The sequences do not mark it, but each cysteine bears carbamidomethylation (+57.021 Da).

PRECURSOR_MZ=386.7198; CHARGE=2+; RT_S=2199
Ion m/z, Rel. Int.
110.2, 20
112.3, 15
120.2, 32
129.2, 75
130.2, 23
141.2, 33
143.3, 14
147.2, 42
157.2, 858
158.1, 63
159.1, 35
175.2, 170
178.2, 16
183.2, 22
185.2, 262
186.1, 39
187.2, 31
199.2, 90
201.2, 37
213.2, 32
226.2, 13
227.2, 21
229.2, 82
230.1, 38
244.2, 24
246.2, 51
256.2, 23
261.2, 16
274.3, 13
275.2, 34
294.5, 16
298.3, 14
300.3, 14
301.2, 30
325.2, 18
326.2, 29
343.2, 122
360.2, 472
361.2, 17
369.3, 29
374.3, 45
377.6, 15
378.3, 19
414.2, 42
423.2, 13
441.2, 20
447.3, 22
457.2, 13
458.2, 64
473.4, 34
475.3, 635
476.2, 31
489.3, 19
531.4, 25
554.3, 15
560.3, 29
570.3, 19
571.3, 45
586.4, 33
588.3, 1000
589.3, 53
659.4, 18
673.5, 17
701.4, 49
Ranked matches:
#1 ALIDNAR (0.99)
Formula: C32H57N11O11; Precursor mass error: +1.5 ppm; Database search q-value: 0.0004; Stretches of unproven order: none
Assignments:
y1	175.2
y2	246.2
y3	360.2
y4	475.3
y5	588.3
y6	701.4
b2	185.2
y3-17	343.2
y4-17	458.2
y5-17	571.3
a2	157.2
y2-17 or y4-18^2	229.2
y3 M+1	361.2
y4 M+1	476.2
y5 M+1	589.3

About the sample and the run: Biological source: Salmonella phage SPN3US. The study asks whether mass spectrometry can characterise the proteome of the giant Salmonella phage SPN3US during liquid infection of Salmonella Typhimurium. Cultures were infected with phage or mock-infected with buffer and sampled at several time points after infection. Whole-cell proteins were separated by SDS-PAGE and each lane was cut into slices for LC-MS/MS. Enzyme used for proteolysis: trypsin. The data come from Orbitrap Fusion Lumos. Expect fragment mass errors of up to 0.5 m/z.